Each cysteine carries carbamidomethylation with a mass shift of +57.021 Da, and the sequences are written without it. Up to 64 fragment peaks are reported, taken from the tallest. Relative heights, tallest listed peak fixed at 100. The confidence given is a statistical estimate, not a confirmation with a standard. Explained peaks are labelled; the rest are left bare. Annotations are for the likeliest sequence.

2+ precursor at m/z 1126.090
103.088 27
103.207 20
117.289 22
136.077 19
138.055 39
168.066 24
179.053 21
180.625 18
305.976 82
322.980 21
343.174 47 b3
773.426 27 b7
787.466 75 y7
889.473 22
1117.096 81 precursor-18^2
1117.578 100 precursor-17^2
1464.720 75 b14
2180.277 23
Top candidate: RADVLAFPSSGFTDLAEIVSR
Confidence: tentative, 60%
Observed mass: 2250.165 Da

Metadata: Sample species: Homo sapiens. Sample conditions: run type: fraction series; material: kidney cortex biopsy, pooled; fraction: gel slice 06. Digestion enzyme: trypsin. Spectra were acquired on Q Exactive HF.